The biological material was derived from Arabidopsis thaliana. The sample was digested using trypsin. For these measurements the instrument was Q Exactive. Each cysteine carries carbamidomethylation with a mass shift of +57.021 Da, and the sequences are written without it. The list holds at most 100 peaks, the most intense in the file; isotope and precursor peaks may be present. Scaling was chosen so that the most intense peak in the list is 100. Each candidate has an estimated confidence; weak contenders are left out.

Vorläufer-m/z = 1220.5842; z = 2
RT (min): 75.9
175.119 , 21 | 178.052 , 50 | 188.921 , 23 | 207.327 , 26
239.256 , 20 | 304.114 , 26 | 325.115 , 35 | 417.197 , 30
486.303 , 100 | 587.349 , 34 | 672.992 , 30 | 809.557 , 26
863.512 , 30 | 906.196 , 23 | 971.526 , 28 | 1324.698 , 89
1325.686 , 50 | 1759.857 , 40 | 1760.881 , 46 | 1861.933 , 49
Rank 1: STDLYTSSSSSPQQQQQTPTIR [strong, 90%]
Modified residues: none
Calculated mass: 2439.1514 Da
Error: +1.0 ppm
Explained intensity: 47%
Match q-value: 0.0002
Stretches of unproven order: S1-D3, Y5-T6, P12-Q14, P19-I21
Fragment ions:
486.303 y4
1324.698 y11
1759.857 y16
587.349 y5
417.197 b4
971.526 y8
304.114 b3
175.119 y1